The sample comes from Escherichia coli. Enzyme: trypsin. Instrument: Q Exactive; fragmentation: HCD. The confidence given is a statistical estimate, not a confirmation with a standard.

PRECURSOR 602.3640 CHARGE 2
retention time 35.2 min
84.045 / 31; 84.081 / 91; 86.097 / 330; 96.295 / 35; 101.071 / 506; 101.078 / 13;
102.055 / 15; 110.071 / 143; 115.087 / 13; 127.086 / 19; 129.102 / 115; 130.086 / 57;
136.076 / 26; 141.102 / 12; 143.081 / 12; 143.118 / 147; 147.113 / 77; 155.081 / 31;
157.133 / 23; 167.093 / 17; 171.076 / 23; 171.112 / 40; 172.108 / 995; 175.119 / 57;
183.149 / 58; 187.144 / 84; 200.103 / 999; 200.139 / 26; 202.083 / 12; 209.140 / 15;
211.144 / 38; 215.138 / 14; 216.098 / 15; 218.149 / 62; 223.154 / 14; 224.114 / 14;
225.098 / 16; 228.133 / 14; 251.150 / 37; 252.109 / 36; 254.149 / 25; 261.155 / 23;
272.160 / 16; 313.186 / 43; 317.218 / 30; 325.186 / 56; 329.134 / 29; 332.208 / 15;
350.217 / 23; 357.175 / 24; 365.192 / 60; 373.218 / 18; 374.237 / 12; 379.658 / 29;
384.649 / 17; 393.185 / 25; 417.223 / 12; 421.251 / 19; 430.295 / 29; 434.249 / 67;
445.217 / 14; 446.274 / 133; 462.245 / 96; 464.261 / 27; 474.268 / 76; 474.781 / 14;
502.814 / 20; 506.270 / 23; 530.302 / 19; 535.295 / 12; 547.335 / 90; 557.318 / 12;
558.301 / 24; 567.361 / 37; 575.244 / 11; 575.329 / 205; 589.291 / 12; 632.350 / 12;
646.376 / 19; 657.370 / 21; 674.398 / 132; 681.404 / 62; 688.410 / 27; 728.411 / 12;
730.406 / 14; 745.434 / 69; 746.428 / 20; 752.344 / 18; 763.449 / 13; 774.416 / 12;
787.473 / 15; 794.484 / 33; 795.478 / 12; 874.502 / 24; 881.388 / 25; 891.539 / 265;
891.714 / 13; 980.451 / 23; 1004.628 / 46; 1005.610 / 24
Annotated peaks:
* 147.113 = y1
* 218.149 = y2
* 317.218 = y3
* 567.361 = y5
* 681.404 = y6
* 794.484 = y7
* 891.539 = y8
* 446.274 = y8^2+
* 1004.628 = y9
* 502.814 = y9^2+
* 200.103 = b2
* 313.186 = b3
* 129.102 = y1-H2O
* 130.086 = y1-NH3
* 200.139 = y2-H2O
* 101.071 = a1
* 172.108 = a2
* 143.118 = VA-CO internal
* 171.112 = VA internal
* 183.149 = LP-CO internal
* 211.144 = LP internal
* 223.154 = HL-CO internal
* 224.114 = NH-CO internal
* 228.133 = LN internal
* 251.150 = HL internal
* 252.109 = NH internal
* 325.186 = PLN internal
* 350.217 = HLV internal
* 365.192 = LNH internal
* 462.245 = PLNH internal
* 464.261 = NHLV internal
* 575.329 = PLNHL internal
* 674.398 = PLNHLV internal
* 84.081 = imm. K-NH3
* 86.097 = imm. L/I
* 110.071 = imm. H
Matches:
- (cam)-AALPLNHLVAK 60%
Neutral mass: 1202.713 Da